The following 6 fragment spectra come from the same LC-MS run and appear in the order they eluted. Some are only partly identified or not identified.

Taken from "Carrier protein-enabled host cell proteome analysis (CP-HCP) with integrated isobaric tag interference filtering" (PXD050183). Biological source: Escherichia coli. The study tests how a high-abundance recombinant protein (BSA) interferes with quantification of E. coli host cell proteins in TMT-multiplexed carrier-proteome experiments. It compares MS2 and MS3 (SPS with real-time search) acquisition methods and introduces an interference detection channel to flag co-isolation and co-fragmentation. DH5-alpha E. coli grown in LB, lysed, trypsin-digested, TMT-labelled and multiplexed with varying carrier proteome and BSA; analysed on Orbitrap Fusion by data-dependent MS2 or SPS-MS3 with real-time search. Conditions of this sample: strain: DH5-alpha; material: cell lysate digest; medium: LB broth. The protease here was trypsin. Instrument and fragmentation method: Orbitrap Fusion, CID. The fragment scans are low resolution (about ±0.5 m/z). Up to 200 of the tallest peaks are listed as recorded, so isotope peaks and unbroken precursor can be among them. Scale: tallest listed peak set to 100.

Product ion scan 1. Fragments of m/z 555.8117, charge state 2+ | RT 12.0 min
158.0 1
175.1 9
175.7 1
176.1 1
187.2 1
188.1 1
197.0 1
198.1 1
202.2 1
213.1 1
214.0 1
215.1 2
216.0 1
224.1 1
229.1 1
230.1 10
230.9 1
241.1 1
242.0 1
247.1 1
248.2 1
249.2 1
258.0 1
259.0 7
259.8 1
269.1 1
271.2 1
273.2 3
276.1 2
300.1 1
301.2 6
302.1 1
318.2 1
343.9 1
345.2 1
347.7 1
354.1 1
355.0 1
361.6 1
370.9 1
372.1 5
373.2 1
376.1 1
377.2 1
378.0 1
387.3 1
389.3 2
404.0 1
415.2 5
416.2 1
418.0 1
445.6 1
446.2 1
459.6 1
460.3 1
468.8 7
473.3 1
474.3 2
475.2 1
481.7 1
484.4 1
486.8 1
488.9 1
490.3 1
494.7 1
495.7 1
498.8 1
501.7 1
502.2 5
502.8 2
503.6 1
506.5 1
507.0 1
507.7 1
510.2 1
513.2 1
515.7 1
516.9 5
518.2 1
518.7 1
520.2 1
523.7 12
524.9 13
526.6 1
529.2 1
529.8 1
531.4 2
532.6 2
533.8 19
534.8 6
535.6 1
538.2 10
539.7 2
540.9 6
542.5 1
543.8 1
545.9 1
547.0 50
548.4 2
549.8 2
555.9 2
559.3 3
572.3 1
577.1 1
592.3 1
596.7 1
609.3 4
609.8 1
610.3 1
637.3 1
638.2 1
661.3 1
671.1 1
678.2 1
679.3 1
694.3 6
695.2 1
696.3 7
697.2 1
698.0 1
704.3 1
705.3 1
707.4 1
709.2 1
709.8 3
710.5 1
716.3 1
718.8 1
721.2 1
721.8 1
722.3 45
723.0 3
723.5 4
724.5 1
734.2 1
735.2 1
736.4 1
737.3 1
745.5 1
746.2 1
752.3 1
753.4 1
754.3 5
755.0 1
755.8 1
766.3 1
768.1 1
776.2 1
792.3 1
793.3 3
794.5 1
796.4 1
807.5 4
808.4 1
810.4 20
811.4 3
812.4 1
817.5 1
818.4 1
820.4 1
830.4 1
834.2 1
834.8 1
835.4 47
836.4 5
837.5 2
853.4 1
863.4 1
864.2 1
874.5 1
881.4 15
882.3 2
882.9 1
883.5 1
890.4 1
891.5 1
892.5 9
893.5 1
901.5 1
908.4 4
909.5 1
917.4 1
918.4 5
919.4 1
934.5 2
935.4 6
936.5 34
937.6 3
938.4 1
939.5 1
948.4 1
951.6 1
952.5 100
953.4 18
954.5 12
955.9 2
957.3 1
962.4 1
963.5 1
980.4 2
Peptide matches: {"[+229.1629]-ANSGYLTR": "secure, 99%"}
Matched intensity: 44% | Backbone bonds with an ion: 7 of 7 | Order taken from the database: none
Peak assignments: 175.1 y1 | 259.0 y2-NH3 | 273.2 a1 | 276.1 y2 | 301.2 b1 | 372.1 y3-NH3 | 373.2 y3-NH3 M+1 | 415.2 b2 | 416.2 b2 M+1 | 474.3 a3 | 502.2 b3 | 547.0 precursor-H2O 2+ | 559.3 b4 | 609.3 y5 | 694.3 a5 | 696.3 y6 | 697.2 y6 M+1 | 722.3 b5 | 793.3 y7-NH3 | 794.5 y7-NH3 M+1 | 807.5 a6 | 810.4 y7 | 811.4 y7 M+1 | 835.4 b6 | 836.4 b6 M+1 | 908.4 a7 | 918.4 b7-H2O | 919.4 b7-H2O M+1 | 936.5 b7 | 937.6 b7 M+1

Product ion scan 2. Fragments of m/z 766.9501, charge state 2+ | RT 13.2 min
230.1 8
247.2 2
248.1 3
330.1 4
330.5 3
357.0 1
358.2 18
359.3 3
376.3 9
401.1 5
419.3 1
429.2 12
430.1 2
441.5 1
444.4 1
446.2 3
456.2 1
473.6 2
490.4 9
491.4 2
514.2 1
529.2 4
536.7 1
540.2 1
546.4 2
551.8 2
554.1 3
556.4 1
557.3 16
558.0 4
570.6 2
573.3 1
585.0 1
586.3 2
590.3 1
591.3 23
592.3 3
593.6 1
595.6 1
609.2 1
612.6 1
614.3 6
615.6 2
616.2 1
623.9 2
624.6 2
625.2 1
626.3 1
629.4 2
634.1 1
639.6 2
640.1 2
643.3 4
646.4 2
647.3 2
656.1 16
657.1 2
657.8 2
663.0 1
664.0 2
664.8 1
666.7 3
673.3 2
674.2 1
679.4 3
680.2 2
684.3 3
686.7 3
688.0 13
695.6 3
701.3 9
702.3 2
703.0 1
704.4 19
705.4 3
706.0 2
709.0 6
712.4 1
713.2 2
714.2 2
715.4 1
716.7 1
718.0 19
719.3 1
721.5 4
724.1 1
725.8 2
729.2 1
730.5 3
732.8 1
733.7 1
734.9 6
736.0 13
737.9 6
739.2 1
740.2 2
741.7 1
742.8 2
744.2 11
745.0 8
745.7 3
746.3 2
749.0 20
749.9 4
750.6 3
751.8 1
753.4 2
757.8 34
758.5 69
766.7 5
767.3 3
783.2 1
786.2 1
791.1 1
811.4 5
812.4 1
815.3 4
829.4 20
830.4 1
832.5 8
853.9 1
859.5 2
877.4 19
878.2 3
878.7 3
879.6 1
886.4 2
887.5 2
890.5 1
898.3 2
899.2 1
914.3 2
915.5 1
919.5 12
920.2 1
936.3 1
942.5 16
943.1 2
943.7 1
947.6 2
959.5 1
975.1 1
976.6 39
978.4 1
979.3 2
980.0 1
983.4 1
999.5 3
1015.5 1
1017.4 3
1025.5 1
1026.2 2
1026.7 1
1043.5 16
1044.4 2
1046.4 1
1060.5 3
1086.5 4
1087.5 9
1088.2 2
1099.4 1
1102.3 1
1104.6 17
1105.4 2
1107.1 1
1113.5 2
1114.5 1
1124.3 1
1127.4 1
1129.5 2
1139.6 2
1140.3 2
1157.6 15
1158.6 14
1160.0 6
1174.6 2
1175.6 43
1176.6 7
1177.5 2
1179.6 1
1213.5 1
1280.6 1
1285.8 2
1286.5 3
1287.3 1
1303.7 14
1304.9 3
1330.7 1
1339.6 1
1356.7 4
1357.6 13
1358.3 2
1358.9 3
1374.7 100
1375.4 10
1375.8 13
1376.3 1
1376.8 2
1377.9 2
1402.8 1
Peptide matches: {"[+229.1629]-QAQGSQLTNK[+229.1629]": "secure, 99%"}
Matched intensity: 37% | Backbone bonds with an ion: 9 of 9 | Order taken from the database: none
Peak assignments: 358.2 b1 | 359.3 b1 M+1 | 376.3 y1 | 429.2 b2 | 430.1 b2 M+1 | 490.4 y2 | 491.4 y2 M+1 | 557.3 b3 | 591.3 y3 | 592.3 y3 M+1 | 614.3 b4 | 684.3 b5-NH3 | 701.3 b5 | 702.3 b5 M+1 | 704.4 y4 | 705.4 y4 M+1 | 757.8 precursor-H2O 2+ | 811.4 b6-H2O | 829.4 b6 | 830.4 b6 M+1 | 832.5 y5 | 919.5 y6 | 942.5 b7 | 976.6 y7 | 1043.5 b8 | 1044.4 b8 M+1 | 1086.5 y8-H2O | 1087.5 y8-NH3 | 1104.6 y8 | 1139.6 b9-H2O | 1157.6 b9 | 1175.6 y9 | 1176.6 y9 M+1

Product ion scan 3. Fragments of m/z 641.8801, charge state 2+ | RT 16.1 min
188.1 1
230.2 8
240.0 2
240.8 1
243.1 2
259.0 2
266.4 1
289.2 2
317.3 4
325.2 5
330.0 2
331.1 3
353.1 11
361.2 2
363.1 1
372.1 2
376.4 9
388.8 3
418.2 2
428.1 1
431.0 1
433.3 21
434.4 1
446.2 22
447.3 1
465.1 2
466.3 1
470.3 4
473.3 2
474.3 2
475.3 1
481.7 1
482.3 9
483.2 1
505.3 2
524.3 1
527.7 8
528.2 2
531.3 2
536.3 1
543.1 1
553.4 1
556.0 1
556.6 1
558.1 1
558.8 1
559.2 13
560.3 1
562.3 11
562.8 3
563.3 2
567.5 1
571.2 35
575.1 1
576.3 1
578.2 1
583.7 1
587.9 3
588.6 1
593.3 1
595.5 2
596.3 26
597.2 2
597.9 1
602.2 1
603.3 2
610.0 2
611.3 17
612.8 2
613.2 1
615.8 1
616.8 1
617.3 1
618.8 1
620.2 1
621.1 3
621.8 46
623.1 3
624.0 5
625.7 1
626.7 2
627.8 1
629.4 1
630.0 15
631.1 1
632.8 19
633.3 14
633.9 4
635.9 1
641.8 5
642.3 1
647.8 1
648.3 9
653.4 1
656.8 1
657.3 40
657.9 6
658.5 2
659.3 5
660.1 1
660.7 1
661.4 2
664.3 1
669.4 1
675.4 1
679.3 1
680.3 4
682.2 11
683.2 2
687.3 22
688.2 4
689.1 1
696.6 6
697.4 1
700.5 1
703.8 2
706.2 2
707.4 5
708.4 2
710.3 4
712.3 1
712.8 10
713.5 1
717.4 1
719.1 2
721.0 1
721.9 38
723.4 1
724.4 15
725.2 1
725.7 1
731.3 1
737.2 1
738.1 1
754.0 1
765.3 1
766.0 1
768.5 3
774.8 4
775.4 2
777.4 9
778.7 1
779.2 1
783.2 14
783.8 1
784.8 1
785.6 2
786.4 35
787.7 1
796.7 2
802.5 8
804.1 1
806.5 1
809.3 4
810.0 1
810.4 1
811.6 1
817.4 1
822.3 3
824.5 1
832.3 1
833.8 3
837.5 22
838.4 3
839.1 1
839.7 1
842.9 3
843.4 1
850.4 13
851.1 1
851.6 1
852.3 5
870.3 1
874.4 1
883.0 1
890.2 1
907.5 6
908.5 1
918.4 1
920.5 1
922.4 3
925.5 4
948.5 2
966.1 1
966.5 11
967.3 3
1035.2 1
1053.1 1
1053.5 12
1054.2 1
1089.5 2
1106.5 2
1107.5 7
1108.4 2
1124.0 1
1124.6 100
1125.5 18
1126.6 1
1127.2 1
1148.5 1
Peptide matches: {"[+229.1629]-SELQYGK[+229.1629]": "secure, 99%"}
Matched intensity: 24% | Backbone bonds with an ion: 6 of 6 | Order taken from the database: none
Peak assignments: 317.3 b1 | 376.4 y1 | 418.2 a2 | 433.3 y2 | 434.4 y2 M+1 | 446.2 b2 | 447.3 b2 M+1 | 559.2 b3 | 560.3 b3 M+1 | 596.3 y3 | 597.2 y3 M+1 | 632.8 precursor-H2O 2+ | 687.3 b4 | 688.2 b4 M+1 | 707.4 y4-NH3 | 708.4 y4-NH3 M+1 | 724.4 y4 | 837.5 y5 | 838.4 y5 M+1 | 850.4 b5 | 907.5 b6 | 908.5 b6 M+1 | 966.5 y6 | 967.3 y6 M+1

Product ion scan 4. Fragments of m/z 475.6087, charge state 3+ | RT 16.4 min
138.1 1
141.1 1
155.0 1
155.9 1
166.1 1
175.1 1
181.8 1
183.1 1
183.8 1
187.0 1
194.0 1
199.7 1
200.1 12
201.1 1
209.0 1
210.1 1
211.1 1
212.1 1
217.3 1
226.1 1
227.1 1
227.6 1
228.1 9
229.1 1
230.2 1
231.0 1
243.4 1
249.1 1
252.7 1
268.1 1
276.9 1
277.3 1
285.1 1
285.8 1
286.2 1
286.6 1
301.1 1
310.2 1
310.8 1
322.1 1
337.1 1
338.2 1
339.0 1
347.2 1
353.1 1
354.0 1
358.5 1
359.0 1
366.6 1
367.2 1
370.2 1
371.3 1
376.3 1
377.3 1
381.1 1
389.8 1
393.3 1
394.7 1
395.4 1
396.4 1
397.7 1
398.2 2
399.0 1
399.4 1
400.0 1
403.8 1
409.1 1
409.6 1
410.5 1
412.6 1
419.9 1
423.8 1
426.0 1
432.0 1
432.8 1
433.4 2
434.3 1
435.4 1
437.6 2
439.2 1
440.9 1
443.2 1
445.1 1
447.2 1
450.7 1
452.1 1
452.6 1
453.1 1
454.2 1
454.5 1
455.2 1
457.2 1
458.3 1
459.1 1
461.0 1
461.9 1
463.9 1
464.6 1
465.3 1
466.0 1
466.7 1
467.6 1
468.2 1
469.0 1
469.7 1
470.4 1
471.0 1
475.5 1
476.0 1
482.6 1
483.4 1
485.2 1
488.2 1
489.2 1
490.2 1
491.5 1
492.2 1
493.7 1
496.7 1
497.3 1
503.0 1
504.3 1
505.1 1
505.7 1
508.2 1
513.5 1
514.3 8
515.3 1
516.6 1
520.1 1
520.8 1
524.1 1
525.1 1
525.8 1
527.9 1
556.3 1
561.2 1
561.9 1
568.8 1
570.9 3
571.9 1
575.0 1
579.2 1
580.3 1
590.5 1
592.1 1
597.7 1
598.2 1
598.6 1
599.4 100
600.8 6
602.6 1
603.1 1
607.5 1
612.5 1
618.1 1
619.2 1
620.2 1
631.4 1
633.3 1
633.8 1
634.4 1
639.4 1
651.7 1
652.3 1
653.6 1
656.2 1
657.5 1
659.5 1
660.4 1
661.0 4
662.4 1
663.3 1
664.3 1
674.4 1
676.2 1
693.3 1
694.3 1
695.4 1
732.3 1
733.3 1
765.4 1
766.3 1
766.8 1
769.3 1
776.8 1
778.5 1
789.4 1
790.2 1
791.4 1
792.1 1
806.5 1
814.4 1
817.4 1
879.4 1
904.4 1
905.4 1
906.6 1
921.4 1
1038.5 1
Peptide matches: {"NIGISAHIDAGK[+229.1629]": "probable, 90%"}
Matched intensity: 74% | Backbone bonds with an ion: 4 of 11 | Order taken from the database: S5-K12
Peak assignments: 200.1 a2 | 228.1 b2 | 437.6 y11 3+ | 514.3 y8 2+ | 570.9 y9 2+ | 599.4 y10 2+

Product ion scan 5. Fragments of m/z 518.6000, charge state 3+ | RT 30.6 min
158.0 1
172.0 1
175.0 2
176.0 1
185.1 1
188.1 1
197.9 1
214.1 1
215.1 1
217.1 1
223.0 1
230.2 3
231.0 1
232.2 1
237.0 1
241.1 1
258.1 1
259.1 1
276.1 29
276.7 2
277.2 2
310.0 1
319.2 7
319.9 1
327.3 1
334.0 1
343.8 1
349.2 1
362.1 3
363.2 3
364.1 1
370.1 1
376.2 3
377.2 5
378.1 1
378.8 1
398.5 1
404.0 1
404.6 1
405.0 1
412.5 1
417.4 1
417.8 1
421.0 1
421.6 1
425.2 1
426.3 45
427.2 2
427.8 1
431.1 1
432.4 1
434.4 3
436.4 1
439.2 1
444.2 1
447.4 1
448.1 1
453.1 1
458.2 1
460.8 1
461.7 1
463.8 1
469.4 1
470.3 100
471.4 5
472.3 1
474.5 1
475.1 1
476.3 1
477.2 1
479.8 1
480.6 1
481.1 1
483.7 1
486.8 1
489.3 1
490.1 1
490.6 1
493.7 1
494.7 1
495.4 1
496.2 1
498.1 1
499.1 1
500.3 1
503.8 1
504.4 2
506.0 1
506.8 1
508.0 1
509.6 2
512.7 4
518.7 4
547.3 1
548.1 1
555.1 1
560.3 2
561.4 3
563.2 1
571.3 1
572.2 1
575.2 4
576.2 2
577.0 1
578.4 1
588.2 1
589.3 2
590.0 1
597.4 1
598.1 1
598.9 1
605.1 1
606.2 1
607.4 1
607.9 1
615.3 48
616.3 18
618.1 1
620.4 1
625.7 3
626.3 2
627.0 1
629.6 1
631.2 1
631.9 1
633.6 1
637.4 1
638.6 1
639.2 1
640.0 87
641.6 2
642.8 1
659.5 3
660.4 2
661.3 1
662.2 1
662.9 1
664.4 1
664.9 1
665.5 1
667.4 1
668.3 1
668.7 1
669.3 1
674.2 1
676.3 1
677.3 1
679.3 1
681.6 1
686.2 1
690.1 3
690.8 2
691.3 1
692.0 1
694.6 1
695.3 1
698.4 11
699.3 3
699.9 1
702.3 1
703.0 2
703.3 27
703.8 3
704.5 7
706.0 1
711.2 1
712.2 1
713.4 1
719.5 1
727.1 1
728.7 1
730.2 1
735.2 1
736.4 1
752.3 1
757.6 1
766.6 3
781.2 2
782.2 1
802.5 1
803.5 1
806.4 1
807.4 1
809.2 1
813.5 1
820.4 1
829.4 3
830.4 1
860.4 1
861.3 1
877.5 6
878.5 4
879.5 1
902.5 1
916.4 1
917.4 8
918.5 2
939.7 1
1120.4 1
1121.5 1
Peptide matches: no confident match

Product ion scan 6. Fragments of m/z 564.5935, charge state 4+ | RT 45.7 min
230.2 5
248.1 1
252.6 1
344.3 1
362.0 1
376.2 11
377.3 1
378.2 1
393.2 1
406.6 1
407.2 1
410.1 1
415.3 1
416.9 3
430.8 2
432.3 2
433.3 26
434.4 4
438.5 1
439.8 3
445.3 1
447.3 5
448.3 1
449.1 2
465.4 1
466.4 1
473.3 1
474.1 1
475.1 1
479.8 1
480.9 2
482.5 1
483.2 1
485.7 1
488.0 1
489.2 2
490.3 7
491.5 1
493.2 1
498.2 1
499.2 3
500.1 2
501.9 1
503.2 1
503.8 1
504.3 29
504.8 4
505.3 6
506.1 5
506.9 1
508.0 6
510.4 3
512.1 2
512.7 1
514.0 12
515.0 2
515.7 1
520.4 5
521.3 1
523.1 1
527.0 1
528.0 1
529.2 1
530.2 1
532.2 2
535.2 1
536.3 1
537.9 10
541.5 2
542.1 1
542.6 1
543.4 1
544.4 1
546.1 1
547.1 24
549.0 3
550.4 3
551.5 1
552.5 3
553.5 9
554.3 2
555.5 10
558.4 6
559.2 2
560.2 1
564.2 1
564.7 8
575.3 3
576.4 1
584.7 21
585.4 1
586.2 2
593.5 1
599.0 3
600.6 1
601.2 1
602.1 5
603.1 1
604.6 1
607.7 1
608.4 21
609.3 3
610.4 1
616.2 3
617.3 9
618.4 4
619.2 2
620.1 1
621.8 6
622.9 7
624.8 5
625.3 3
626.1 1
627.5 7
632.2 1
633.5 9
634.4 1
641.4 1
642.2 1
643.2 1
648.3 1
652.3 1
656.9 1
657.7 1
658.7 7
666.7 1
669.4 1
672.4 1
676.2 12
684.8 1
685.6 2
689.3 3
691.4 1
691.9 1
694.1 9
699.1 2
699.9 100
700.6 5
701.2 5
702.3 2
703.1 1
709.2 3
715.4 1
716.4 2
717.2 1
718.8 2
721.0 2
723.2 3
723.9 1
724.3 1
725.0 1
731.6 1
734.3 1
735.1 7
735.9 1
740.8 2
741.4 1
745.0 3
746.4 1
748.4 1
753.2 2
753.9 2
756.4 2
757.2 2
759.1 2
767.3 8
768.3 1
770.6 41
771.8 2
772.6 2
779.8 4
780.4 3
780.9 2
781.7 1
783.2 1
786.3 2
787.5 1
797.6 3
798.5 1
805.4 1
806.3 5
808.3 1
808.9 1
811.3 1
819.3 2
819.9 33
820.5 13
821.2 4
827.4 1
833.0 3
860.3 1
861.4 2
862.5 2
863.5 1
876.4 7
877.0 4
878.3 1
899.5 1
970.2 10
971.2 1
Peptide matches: {"[+229.1629]-YK[+229.1629]QEQTPLAVIAGK[+229.1629] + a sodium ion in place of a proton (+21.982 Da) (site open)": "probable, 90%"}
Peak assignments: 376.2 y1 | 377.3 y1 M+1 | 433.3 y2 | 434.4 y2 M+1 | 504.3 y3 | 617.3 y4 | 618.4 y4 M+1 | 770.6 b9 2+ | 819.9 b10 2+